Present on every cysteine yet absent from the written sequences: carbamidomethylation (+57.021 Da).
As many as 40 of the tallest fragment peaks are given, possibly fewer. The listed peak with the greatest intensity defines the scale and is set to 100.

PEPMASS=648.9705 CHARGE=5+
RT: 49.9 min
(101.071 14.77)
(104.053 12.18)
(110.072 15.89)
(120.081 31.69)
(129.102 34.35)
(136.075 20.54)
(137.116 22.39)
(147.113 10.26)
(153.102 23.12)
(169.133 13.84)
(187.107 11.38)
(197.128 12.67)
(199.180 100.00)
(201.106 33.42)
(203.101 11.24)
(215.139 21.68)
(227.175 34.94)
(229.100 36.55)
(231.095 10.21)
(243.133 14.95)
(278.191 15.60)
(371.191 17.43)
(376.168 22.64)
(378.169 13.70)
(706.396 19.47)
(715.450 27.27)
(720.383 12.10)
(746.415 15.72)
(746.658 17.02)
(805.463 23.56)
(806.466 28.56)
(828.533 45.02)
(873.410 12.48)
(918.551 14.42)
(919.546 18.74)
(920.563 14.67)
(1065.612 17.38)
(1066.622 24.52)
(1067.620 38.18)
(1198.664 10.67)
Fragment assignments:
147.113  y1 +K
715.450  y6
828.533  y7 +I
227.175  b2 +LI
129.102  y1-H2O
199.180  a2
371.191  LEQ internal
101.071  immonium Q
104.053  immonium M
110.072  immonium H
Peptide call: LILEQMQKDPQALSEHLKNPVIAQKIQK
Reliability: 0.60
Other contenders: other, probability 0.40
Neutral mass: 3239.816 Da

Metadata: The sample is from Homo sapiens. Sample details: strain: MCF-7; material: cell lysate; method: SILAC, Q Exactive; silac pair: MCF-7 vs MCF-7 control. The digesting enzyme was trypsin. Fragmentation used: HCD.